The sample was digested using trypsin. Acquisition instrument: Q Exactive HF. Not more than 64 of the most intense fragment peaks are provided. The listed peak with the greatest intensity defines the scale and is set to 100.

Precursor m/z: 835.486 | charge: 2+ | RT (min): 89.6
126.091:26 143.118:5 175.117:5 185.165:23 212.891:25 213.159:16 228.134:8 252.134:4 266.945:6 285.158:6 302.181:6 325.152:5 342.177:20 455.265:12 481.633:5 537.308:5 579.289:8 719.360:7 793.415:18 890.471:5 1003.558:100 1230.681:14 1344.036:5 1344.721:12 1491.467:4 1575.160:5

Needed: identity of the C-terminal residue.
It is arginine (R).

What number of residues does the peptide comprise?
Peptide length = 14 residues.

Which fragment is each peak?
175.12: y1 +R, 579.29: y4 +FQE, 793.42: y6 +TI, 1003.56: y8 +PI, 1230.68: y10 +GK(ac), 1344.72: y11 +N, 213.16: b2 +LV, 185.17: a2, 228.13: internal IN, 342.18: internal NGK(ac), 126.09: imm. K(ac)-NH3, 143.12: imm. K(ac)

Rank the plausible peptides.
1. LVINGK(ac)PITIFQER | 0.99